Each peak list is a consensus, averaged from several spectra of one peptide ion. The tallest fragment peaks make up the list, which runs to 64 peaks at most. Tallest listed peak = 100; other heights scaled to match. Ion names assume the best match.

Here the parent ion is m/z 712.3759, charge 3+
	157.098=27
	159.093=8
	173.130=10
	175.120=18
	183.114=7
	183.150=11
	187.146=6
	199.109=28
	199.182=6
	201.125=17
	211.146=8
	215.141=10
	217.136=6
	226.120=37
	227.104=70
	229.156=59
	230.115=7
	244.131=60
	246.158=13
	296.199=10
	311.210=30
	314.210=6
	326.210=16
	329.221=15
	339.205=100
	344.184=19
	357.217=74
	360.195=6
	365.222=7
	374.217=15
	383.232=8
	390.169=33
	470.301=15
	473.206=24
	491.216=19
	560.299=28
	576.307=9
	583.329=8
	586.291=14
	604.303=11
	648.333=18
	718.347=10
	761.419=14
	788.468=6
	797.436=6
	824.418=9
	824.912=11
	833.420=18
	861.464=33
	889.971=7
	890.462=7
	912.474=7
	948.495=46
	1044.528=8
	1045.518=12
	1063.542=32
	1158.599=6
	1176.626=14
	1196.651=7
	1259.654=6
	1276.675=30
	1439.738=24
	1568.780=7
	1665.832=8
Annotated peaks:
  339.205 b3-H2O
  357.217 b3
  227.104 int(PE)
  244.131 b2
  948.495 y8
  226.120 b2-H2O
  390.169 int(PEY)
  861.464 y7
  1276.675 y11
  199.109 int(PE-CO)
  560.299 y4
  157.098 b1
  1439.738 y12
  491.216 int(PEYT)
  175.120 y1
  833.420 y14^2
  201.125 int(SI)
  329.221 a3
  374.217 y3
  470.301 b4
  246.158 y2
  1045.518 y9-NH3
  604.303 int(PEYTL)
  183.150 int(IP-CO)
  824.912 y14-NH3^2
  215.141 int(TL)
  296.199 int(SII-H2O)
  173.130 int(SI-CO)
  718.347 int(PEYTLN)
  824.418 y14-H2O^2
  211.146 int(IP)
  1044.528 y9-H2O
  1665.832 y14
  159.093 immonium W
  890.462 y15^2 iso1
  889.971 y15^2
  183.114 int(SI-H2O)
  1568.780 y13
  187.146 int(TL-CO)
  314.210 int(SII)
  1158.599 y10-NH3
  1259.654 y11-NH3
Top hit: (carb)-LSIIPEYTLNSTLSWQAR
Certainty: near certain, 99%
Backbone bonds with an ion: 13 of 17
Protein match: Ferrienterobactin receptor (fepA, P05825)
Residues: 621-638
Organism: Escherichia coli
Order not shown by the fragments: T8-N10, T12-S14

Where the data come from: The biological material was derived from Escherichia coli. Fragmentation | HCD.